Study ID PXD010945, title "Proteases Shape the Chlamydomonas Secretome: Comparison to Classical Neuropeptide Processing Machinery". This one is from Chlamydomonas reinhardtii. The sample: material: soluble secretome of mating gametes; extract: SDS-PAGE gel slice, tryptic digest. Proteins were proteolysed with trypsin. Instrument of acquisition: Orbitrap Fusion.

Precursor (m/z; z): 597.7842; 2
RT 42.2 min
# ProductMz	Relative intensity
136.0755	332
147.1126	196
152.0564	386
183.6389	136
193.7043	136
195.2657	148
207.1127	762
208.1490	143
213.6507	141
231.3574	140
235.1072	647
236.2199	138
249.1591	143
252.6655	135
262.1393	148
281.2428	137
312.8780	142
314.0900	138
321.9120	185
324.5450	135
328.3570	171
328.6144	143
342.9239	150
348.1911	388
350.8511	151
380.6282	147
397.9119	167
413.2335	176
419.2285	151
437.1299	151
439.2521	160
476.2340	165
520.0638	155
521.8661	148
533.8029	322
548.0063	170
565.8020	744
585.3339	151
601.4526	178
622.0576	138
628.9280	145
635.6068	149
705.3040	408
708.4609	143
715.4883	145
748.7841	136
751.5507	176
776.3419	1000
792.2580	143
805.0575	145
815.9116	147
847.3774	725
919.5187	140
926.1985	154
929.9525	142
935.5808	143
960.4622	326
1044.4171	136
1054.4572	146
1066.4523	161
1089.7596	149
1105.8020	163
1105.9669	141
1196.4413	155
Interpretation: AYLAAGGDDVDK (confidence 99%)
Modified residues: none
Chemical formula: C51H79N13O20
Precursor error: -2.2 ppm
Matched intensity: 37%
Taxon: Chlamydomonas reinhardtii
Order not fixed by the main ion series: A1-Y2, G6-D8, D9-V10
Fragment annotation: [(136.0755, "Imm-Y"), (147.1126, "y1+"), (207.1127, "a2+"), (235.1072, "b2+"), (262.1393, "y2+"), (348.1911, "b3+"), (419.2285, "b4+"), (476.2340, "y4+"), (705.3040, "y7+"), (776.3419, "y8+"), (847.3774, "y9+"), (960.4622, "y10+")]